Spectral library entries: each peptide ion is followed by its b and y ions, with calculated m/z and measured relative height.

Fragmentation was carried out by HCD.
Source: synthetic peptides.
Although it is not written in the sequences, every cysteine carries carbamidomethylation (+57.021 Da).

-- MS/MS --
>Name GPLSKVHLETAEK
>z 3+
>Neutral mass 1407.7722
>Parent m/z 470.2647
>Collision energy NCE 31
m/z:147.113 rel:26 annotation:y1
m/z:155.081 rel:72 annotation:b2
m/z:268.166 rel:9 annotation:b3
m/z:276.155 rel:7 annotation:y2
m/z:347.193 rel:6 annotation:y3
m/z:355.198 rel:4 annotation:b4
m/z:360.214 rel:6 annotation:b7(2+)
m/z:414.217 rel:15 annotation:y7(2+)
m/z:416.756 rel:5 annotation:b8(2+)
m/z:448.240 rel:17 annotation:y4
m/z:463.751 rel:8 annotation:y8(2+)
m/z:481.277 rel:8 annotation:b9(2+)
m/z:527.798 rel:22 annotation:y9(2+)
m/z:531.801 rel:6 annotation:b10(2+)
m/z:567.319 rel:7 annotation:b11(2+)
m/z:571.314 rel:100 annotation:y10(2+)
m/z:577.283 rel:25 annotation:y5
m/z:627.856 rel:90 annotation:y11(2+)
m/z:631.841 rel:3 annotation:b12(2+)
m/z:676.383 rel:4 annotation:y12(2+)
m/z:690.367 rel:29 annotation:y6
m/z:719.420 rel:8 annotation:b7
m/z:827.426 rel:43 annotation:y7
m/z:832.504 rel:3 annotation:b8
m/z:926.494 rel:24 annotation:y8
m/z:961.547 rel:4 annotation:b9

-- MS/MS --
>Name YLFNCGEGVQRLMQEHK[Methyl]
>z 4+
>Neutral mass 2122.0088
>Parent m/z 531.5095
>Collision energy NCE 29
m/z:161.128 rel:7 annotation:y1
m/z:277.155 rel:21 annotation:b2
m/z:298.187 rel:13 annotation:y2
m/z:394.885 rel:1 annotation:y9(3+)
m/z:413.892 rel:5 annotation:y10(3+)
m/z:424.223 rel:6 annotation:b3
m/z:478.261 rel:4 annotation:y7(2+)
m/z:529.257 rel:6 annotation:y13(3+)
m/z:538.266 rel:7 annotation:b4
m/z:542.290 rel:39 annotation:y8(2+)
m/z:555.289 rel:9 annotation:y4
m/z:567.272 rel:4 annotation:y14(3+)
m/z:591.824 rel:14 annotation:y9(2+)
m/z:616.294 rel:6 annotation:y15(3+)
m/z:620.335 rel:100 annotation:y10(2+)
m/z:684.856 rel:28 annotation:y11(2+)
m/z:713.367 rel:43 annotation:y12(2+)
m/z:755.318 rel:4 annotation:b6
m/z:784.871 rel:2 annotation:b13(2+)
m/z:793.382 rel:31 annotation:y13(2+)
m/z:850.404 rel:16 annotation:y14(2+)

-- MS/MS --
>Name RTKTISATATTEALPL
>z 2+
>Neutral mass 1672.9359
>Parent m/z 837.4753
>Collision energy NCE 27
m/z:229.155 rel:100 annotation:y2
m/z:342.239 rel:6 annotation:y3
m/z:487.299 rel:1 annotation:b4
m/z:516.296 rel:1 annotation:b10(2+)
m/z:566.820 rel:2 annotation:b11(2+)
m/z:600.383 rel:2 annotation:b5
m/z:631.341 rel:19 annotation:b12(2+)
m/z:666.859 rel:50 annotation:b13(2+)
m/z:723.402 rel:23 annotation:b14(2+)
m/z:758.452 rel:2 annotation:b7
m/z:771.928 rel:2 annotation:b15(2+)
m/z:859.500 rel:3 annotation:b8
m/z:930.537 rel:4 annotation:b9
m/z:1031.584 rel:2 annotation:b10
m/z:1261.675 rel:3 annotation:b12
m/z:1332.712 rel:9 annotation:b13
m/z:1445.796 rel:49 annotation:b14

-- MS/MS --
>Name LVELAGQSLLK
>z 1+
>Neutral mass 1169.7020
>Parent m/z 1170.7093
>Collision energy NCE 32
m/z:147.113 rel:7 annotation:y1
m/z:213.160 rel:27 annotation:b2
m/z:260.197 rel:14 annotation:y2
m/z:342.202 rel:77 annotation:b3
m/z:373.281 rel:18 annotation:y3
m/z:455.286 rel:53 annotation:b4
m/z:460.313 rel:77 annotation:y4
m/z:526.324 rel:59 annotation:b5
m/z:583.345 rel:29 annotation:b6
m/z:588.372 rel:22 annotation:y5
m/z:645.393 rel:100 annotation:y6
m/z:711.404 rel:34 annotation:b7
m/z:716.430 rel:56 annotation:y7
m/z:798.436 rel:50 annotation:b8
m/z:829.514 rel:48 annotation:y8
m/z:911.520 rel:26 annotation:b9
m/z:958.557 rel:35 annotation:y9
m/z:1024.604 rel:13 annotation:b10
m/z:1057.625 rel:7 annotation:y10

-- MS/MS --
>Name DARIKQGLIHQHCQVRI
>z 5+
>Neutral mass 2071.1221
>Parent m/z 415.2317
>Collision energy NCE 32
m/z:132.102 rel:10 annotation:y1
m/z:172.090 rel:5 annotation:b3(2+)
m/z:187.071 rel:12 annotation:b2
m/z:288.203 rel:55 annotation:y2
m/z:292.679 rel:8 annotation:b5(2+)
m/z:338.184 rel:32 annotation:y5(2+)
m/z:343.172 rel:100 annotation:b3
m/z:356.709 rel:20 annotation:b6(2+)
m/z:359.851 rel:38 annotation:y8(3+)
m/z:378.224 rel:8 annotation:b10(3+)
m/z:385.219 rel:52 annotation:b7(2+)
m/z:387.271 rel:80 annotation:y3
m/z:397.545 rel:15 annotation:y9(3+)
m/z:406.713 rel:30 annotation:y6(2+)
m/z:420.911 rel:5 annotation:b11(3+)
m/z:435.240 rel:5 annotation:y10(3+)
m/z:441.761 rel:22 annotation:b8(2+)
m/z:454.247 rel:32 annotation:y11(3+)
m/z:456.257 rel:43 annotation:b4
m/z:466.597 rel:10 annotation:b12(3+)
m/z:470.743 rel:10 annotation:y7(2+)
m/z:496.933 rel:2 annotation:y12(3+)
m/z:498.303 rel:58 annotation:b9(2+)
m/z:515.330 rel:58 annotation:y4
m/z:519.940 rel:2 annotation:b13(3+)
m/z:539.272 rel:92 annotation:y8(2+)
m/z:566.833 rel:30 annotation:b10(2+)
m/z:584.352 rel:32 annotation:b5
m/z:595.814 rel:22 annotation:y9(2+)
m/z:630.862 rel:18 annotation:b11(2+)
m/z:675.361 rel:52 annotation:y5
m/z:680.867 rel:15 annotation:y11(2+)
m/z:712.410 rel:2 annotation:b6
m/z:769.432 rel:2 annotation:b7
m/z:812.420 rel:25 annotation:y6
m/z:882.516 rel:5 annotation:b8
m/z:940.478 rel:12 annotation:y7
m/z:995.600 rel:2 annotation:b9

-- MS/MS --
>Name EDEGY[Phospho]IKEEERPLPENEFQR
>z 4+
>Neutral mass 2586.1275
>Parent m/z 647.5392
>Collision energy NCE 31
m/z:175.119 rel:14 annotation:y1
m/z:245.077 rel:13 annotation:b2
m/z:303.178 rel:16 annotation:y2
m/z:347.169 rel:3 annotation:y5(2+)
m/z:450.246 rel:42 annotation:y3
m/z:460.217 rel:19 annotation:y7(2+)
m/z:579.289 rel:21 annotation:y4
m/z:600.967 rel:11 annotation:y14(3+)
m/z:638.662 rel:6 annotation:y15(3+)
m/z:643.336 rel:5 annotation:y10(2+)
m/z:693.331 rel:38 annotation:y5
m/z:707.857 rel:16 annotation:y11(2+)
m/z:719.672 rel:17 annotation:y16(3+)
m/z:738.679 rel:100 annotation:y17(3+)
m/z:772.379 rel:19 annotation:y12(2+)
m/z:781.693 rel:13 annotation:y18(3+)
m/z:820.036 rel:19 annotation:y19(3+)
m/z:822.374 rel:11 annotation:y6
m/z:836.900 rel:46 annotation:y13(2+)
m/z:900.947 rel:25 annotation:y14(2+)
m/z:919.427 rel:14 annotation:y7
m/z:957.489 rel:9 annotation:y15(2+)

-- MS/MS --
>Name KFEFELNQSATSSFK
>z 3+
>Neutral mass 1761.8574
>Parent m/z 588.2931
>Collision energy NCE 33
m/z:147.113 rel:19 annotation:y1
m/z:276.171 rel:19 annotation:b2
m/z:285.150 rel:1 annotation:y5(2+)
m/z:294.181 rel:25 annotation:y2
m/z:341.166 rel:2 annotation:b5(2+)
m/z:381.213 rel:25 annotation:y3
m/z:405.213 rel:23 annotation:b3
m/z:428.214 rel:1 annotation:y8(2+)
m/z:454.729 rel:5 annotation:b7(2+)
m/z:468.245 rel:42 annotation:y4
m/z:518.759 rel:7 annotation:b8(2+)
m/z:552.282 rel:29 annotation:b4
m/z:562.275 rel:3 annotation:b9(2+)
m/z:569.293 rel:75 annotation:y5
m/z:640.330 rel:84 annotation:y6
m/z:648.317 rel:1 annotation:b11(2+)
m/z:681.324 rel:81 annotation:b5
m/z:727.362 rel:100 annotation:y7
m/z:744.354 rel:1 annotation:y13(2+)
m/z:794.408 rel:46 annotation:b6
m/z:855.421 rel:16 annotation:y8
m/z:908.451 rel:15 annotation:b7
m/z:969.464 rel:8 annotation:y9
m/z:1036.510 rel:3 annotation:b8
m/z:1082.548 rel:2 annotation:y10

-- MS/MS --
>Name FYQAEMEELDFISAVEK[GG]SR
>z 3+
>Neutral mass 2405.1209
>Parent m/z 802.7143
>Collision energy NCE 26
m/z:175.119 rel:9 annotation:y1
m/z:262.151 rel:9 annotation:y2
m/z:311.139 rel:10 annotation:b2
m/z:439.198 rel:19 annotation:b3
m/z:445.738 rel:7 annotation:y7(2+)
m/z:502.280 rel:7 annotation:y8(2+)
m/z:504.289 rel:11 annotation:y3
m/z:510.235 rel:8 annotation:b4
m/z:633.331 rel:35 annotation:y4
m/z:639.277 rel:11 annotation:b5
m/z:689.870 rel:5 annotation:y11(2+)
m/z:732.400 rel:27 annotation:y5
m/z:803.437 rel:100 annotation:y6
m/z:818.912 rel:13 annotation:y13(2+)
m/z:884.433 rel:19 annotation:y14(2+)
m/z:890.469 rel:78 annotation:y7
m/z:948.954 rel:16 annotation:y15(2+)
m/z:984.473 rel:37 annotation:y16(2+)
m/z:1003.553 rel:19 annotation:y8
m/z:1028.403 rel:7 annotation:b8
m/z:1048.502 rel:40 annotation:y17(2+)
m/z:1150.621 rel:9 annotation:y9
m/z:1256.514 rel:21 annotation:b10
m/z:1265.648 rel:13 annotation:y10
m/z:1378.733 rel:5 annotation:y11
m/z:1403.582 rel:8 annotation:b11